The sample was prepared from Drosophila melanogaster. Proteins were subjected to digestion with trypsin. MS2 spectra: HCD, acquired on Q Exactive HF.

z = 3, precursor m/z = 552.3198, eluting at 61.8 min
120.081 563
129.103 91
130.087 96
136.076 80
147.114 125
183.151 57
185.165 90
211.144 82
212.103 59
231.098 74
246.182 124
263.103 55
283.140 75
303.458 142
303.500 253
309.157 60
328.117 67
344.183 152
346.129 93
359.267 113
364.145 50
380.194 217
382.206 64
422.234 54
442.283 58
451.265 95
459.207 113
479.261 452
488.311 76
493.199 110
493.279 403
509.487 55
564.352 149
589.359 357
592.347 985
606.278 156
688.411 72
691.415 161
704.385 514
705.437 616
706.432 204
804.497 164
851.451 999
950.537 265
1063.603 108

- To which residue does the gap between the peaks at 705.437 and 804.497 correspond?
  Difference 99.060, in line with valine (V) (residue mass 99.068).

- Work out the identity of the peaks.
  120.08 (immonium F); 129.10 (y1-H2O); 130.09 (y1-NH3); 147.11 (y1); 183.15 (a2); 211.14 (b2); 212.10 (internal-PN); 231.10 (internal-TE); 246.18 (y2); 263.10 (internal-FD); 283.14 (internal-PNA); 309.16 (internal-PPN); 344.18 (y6-NH3++); 359.27 (y3); 380.19 (internal-PPNA); 459.21 (internal-DTEL); 479.26 (internal-PPNAV); 488.31 (y4); 493.28 (b5); 564.35 (a6); 589.36 (y5); 592.35 (b6); 688.41 (b7-NH3); 704.39 (y6); 705.44 (b7); 804.50 (b8); 851.45 (y7); 950.54 (y8); 1063.60 (y9)

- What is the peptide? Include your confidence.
  IPPNAVLVFDTELVK, probability 99%

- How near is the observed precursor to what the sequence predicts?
  theoretical_mz=552.3187; error=+2.1 ppm.

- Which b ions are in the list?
  b2, b5, b6, b7 and b8.

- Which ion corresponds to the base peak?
  The ion at m/z 851.451 is y7, corresponding to the last 7 residues (FDTELVK), charge 1+.